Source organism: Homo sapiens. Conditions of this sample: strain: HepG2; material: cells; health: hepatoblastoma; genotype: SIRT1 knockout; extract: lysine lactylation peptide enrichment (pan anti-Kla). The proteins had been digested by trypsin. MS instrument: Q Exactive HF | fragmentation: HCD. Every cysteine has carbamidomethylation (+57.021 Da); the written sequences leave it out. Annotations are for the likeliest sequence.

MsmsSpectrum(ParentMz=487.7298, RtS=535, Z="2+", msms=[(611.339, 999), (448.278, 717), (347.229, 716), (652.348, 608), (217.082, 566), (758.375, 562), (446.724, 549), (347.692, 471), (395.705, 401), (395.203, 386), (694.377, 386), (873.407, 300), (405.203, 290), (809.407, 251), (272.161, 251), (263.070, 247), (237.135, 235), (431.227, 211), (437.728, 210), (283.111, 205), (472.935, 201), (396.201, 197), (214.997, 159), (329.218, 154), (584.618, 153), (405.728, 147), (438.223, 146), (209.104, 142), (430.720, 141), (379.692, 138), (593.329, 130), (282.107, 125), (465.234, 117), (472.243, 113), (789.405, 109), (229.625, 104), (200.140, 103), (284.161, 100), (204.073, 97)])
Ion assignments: y2 +K[Lactyl]K at 347.229; y3 +T at 448.278; y4 +Y at 611.339; y5 +M[Oxidation] at 758.375; y5^2 at 379.692; y6 +D at 873.407; b2 +TD at 217.082; y2-H2O at 329.218; y4-H2O at 593.329; y5-CH4SO at 694.377; y5-CH4SO^2 at 347.692; y6-CH4SO at 809.407; int(YTK[Lactyl]) at 465.234
Hits: {"TDM[Oxidation]YTK[Lactyl]K": 0.80, "TDM[Oxidation]YTKK[Lactyl]": 0.10}
Positional isomers that this scan does not fully resolve.
Protein match: SWI/SNF complex subunit SMARCC2 (SMARCC2, Q8TAQ2) | Position in protein: 579-585 | Observed mass: 973.445 Da